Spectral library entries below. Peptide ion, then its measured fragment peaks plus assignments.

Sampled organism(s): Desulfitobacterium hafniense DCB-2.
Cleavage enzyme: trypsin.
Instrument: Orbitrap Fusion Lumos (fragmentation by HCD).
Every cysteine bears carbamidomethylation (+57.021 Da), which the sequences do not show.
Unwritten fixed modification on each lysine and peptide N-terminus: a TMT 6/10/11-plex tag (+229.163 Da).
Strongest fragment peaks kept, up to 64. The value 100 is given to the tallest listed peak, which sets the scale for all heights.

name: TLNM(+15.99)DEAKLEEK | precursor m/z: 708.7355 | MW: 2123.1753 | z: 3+
mz|Relative|label
687.401|100.0|prec-CH4SO+++
230.171|71.2|intact tag
952.036|52.5|
1204.616|42.4|
178.252|34.4|
951.535|28.0|
376.277|22.1|y1+
110.072|21.9|
331.219|21.6|b1+
652.896|18.7|y7++
185.165|16.9|
776.472|15.8|
761.452|15.6|
530.351|15.3|a3+
747.446|15.2|y4+
756.410|15.1|b5-CH4SO+
634.362|14.9|y3+
1019.537|13.4|
615.381|13.2|
663.725|13.2|
890.495|12.5|
558.346|12.1|b3+
588.374|11.5|y6++
505.320|11.2|y2+
175.119|10.1|
916.016|9.7|
943.523|9.6|
444.303|9.5|b2+
808.950|8.1|
1090.576|7.8|
702.400|7.5|
865.493|7.4|
657.379|7.4|
303.224|7.4|a1+
1147.596|7.2|
541.231|7.2|
875.540|7.0|
943.023|6.4|
956.490|6.1|b7-CH4SO+
660.404|6.1|
213.160|5.9|
176.160|5.8|
1746.927|5.8|
885.453|5.7|b6-CH4SO+
188.160|5.6|
710.410|5.6|y8++
1146.659|5.3|
173.150|5.2|
872.488|5.2|
186.154|5.1|
778.441|5.1|
719.452|5.0|
681.731|4.9|
228.135|4.9|
673.061|4.9|
145.077|4.7|
259.093|4.7|
1743.935|4.7|
842.965|4.5|
587.368|4.4|
851.967|4.4|
663.397|4.3|
287.192|4.2|
1317.698|4.1|
Est. probability: 99%

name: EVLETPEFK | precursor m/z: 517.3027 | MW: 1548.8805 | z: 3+
mz|Relative|label
523.346|100.0|y2+
700.410|96.1|b4+
458.283|76.0|b2+
571.367|74.7|b3+
376.277|62.7|y1+
652.389|57.6|y3+
359.214|43.9|b1+
230.171|40.6|intact tag
749.442|37.8|y4+
199.108|32.9|TP internal
120.081|26.9|imm(F)
227.103|26.1|PE internal
801.458|24.3|b5+
634.379|20.4|y3-H2O+
159.092|19.6|
545.279|19.1|
616.316|19.0|
672.415|18.6|a4+
375.225|18.1|y4++
416.236|16.9|
430.288|15.2|a2+
783.447|14.2|b5-H2O+
602.337|12.8|
773.462|11.4|a5+
757.431|10.1|
331.219|10.1|a1+
345.199|9.7|
102.055|9.5|imm(E)
388.241|9.4|
543.373|8.4|a3+
749.404|6.6|
392.274|6.5|
178.251|6.5|
658.363|6.4|
588.321|6.2|
136.076|6.0|
426.757|5.1|
366.221|4.7|y4-H2O++
283.130|4.4|
774.401|4.4|
213.088|4.1|
264.135|3.8|
475.346|3.6|
231.114|3.5|
167.082|3.5|
586.378|3.4|
487.310|3.2|
187.087|3.1|
457.299|3.1|
604.389|3.1|
713.422|3.0|
402.204|3.0|
489.289|3.0|
802.397|2.9|
375.275|2.7|
175.120|2.7|
236.093|2.5|
505.321|2.5|
176.160|2.4|
171.113|2.4|TP-CO internal
699.409|2.2|
662.374|2.2|
185.093|2.2|
771.450|2.1|
Est. probability: 99%